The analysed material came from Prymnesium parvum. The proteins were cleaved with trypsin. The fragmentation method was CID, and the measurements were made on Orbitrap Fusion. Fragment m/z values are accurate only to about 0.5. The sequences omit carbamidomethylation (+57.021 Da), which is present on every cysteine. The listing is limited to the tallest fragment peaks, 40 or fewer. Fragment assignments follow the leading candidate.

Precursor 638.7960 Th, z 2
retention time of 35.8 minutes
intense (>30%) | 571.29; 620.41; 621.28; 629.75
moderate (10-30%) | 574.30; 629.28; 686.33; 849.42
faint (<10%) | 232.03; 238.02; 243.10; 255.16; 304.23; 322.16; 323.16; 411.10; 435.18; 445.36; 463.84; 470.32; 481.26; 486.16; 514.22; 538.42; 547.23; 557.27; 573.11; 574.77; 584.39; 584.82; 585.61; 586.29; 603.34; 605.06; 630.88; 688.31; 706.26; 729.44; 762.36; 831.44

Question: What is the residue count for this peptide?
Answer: Peptide length = 12 residues.

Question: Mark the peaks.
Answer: 304.23 -> y2 +ER; 514.22 -> y4 +PI; 571.29 -> y5 +G; 686.33 -> y6 +D; 849.42 -> y7 +Y; 574.77 -> y11(2+); 243.10 -> b3 +QGG; 706.26 -> b7; 831.44 -> y7-H2O; 411.10 -> b5-NH3; 574.30 -> b6-NH3; 688.31 -> b7-H2O; 629.75 -> precursor-H2O(2+)

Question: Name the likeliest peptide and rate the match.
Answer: QGGGQYDGPIER (confident, 99%)

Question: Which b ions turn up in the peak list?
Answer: b3 and b7.

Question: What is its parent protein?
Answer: TNase-like domain-containing protein (AB1Y20_014453, A0AB34IDQ7), residues 203 to 214.

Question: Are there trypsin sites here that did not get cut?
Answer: No missed cleavages.